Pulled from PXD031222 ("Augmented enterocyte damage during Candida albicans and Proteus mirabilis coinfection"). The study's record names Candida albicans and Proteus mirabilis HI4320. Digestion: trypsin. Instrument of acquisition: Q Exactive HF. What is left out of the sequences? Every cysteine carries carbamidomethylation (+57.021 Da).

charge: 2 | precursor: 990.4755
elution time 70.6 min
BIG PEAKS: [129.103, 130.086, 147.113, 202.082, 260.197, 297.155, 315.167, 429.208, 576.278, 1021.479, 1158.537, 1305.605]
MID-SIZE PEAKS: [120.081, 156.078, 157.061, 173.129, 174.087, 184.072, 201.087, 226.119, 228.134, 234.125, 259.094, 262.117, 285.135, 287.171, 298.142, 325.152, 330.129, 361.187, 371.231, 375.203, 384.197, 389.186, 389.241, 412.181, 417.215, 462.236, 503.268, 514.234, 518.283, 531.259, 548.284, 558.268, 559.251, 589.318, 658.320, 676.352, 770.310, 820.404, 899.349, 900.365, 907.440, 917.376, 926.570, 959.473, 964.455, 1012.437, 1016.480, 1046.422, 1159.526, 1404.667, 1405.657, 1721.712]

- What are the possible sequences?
    NSLNFVFHGGSGSSAEEIK, probability 99%

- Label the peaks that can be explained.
  y1 (147.113), y2 (260.197), y3 (389.241), y4 (518.283), y5 (589.318), y6 (676.352), y8 (820.404), y9 (907.440), y10 (964.455), y11 (1021.479), y12 (1158.537), y13 (1305.605), y14 (1404.667), b2 (202.082), b3 (315.167), b4 (429.208), b5 (576.278), b8 (959.473), y1-H2O (129.103), y1-NH3 (130.086), y3-H2O (371.231), b2-H2O (184.072), b3-H2O (297.155), b3-NH3 (298.142), b4-NH3 (412.181), b5-H2O (558.268), b5-NH3 (559.251), b6-NH3 (658.320), a2 (174.087), a3 (287.171), a5 (548.284), int AE (201.087), int LN (228.134), int NF-CO (234.125), int EE (259.094), int NF (262.117), int FH (285.135), int AEE (330.129), int NFV (361.187), int LNF (375.203), int SLNF (462.236), F immonium (120.081)

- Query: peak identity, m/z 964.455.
  Ion: y10. m/z: 964.455. Corresponds to the last 10 residues (GSGSSAEEIK), charge 1+.

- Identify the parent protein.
  Fructose-bisphosphate aldolase (fbaA, B4EUH9, Proteus mirabilis), residues 258 to 276.